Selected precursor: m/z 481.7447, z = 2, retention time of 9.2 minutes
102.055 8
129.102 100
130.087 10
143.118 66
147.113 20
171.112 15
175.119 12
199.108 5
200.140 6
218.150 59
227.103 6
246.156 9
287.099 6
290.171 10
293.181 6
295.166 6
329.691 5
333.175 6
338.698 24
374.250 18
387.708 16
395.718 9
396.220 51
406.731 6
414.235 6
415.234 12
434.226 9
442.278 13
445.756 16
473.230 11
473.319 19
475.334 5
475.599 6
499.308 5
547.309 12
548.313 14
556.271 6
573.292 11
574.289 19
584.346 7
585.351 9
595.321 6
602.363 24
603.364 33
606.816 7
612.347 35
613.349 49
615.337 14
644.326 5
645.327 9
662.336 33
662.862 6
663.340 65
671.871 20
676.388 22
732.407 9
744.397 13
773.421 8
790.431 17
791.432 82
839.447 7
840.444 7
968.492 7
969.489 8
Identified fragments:
  175.119 y1
  287.099 b3
  290.171 y5++
  338.698 y6++
  442.278 y4
  473.230 parent-NH3++
  676.388 y6
Peptide: NGDPHGLPR (0.90)
Formula: C40H63N15O13; Explained intensity: 9%; Bonds covered: 4 of 8; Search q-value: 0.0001; From protein: tRNA N6-adenosine threonylcarbamoyltransferase (tsaD, B2UQZ0); Organism: Akkermansia muciniphila

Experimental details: Sample organism: Akkermansia muciniphila ATCC BAA-835. Sample conditions: strain: MucT (ATCC BAA-835); material: cells; medium: basal medium; treatment: vehicle control; time: 21 h. The proteins had been digested by trypsin. Mass spectrometer Orbitrap Exploris 480, fragmentation HCD.